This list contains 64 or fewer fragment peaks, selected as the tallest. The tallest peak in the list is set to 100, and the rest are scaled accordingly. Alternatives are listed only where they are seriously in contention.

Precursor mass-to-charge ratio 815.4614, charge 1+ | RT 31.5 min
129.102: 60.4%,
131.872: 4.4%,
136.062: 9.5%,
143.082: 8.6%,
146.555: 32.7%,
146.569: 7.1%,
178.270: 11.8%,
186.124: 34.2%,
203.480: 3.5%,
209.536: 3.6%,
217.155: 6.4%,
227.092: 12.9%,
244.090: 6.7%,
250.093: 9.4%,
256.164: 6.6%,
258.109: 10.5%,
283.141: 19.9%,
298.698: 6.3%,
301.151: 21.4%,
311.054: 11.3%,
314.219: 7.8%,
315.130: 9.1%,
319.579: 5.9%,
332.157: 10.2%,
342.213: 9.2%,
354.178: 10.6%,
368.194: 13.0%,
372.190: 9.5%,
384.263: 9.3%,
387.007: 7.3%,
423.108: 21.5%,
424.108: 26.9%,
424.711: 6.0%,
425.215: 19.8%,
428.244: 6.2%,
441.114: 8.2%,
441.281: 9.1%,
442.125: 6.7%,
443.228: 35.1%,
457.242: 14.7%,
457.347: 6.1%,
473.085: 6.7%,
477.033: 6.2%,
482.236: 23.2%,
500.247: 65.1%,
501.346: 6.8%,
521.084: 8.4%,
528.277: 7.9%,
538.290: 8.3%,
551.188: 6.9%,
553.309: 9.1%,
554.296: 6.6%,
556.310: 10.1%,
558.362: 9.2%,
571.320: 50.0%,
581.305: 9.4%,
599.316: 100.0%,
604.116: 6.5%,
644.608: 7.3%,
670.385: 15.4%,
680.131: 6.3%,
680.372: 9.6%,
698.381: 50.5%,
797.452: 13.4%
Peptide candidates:
1. AADGKGVVV (confidence 0.99)
Modified residues: none
Error: -0.9 ppm
Intensity explained: 51%
Bonds covered: 7 of 8
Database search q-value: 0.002
Source protein: Large ribosomal subunit protein eL28 (RPL28, P46779)
Position in protein: 54-62
Protein's organism: Homo sapiens
Observed mass: 814.454 Da
Fragment ions: 217.155 is y2+, 501.346 is y5+, 558.362 is y6+, 143.082 is b2+, 258.109 is b3+, 315.130 is b4+, 443.228 is b5+, 500.247 is b6+, 599.316 is b7+, 698.381 is b8+, 425.215 is b5-H2O+, 482.236 is b6-H2O+, 581.305 is b7-H2O+, 680.372 is b8-H2O+, 571.320 is a7+, 670.385 is a8+, 797.452 is parent-H2O+, 256.164 is internal GVV, 301.151 is internal DGK, 342.213 is internal GKGV, 372.190 is internal ADGK, 384.263 is internal KGVV

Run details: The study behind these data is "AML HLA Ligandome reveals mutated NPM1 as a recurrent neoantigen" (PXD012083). Material from Homo sapiens was analysed. Sample details: clinical group: acute myeloid leukemia; extract: HLA-bound peptides (immunoprecipitation). Enzyme field: none; sample not digested. Ion dissociation was performed by HCD.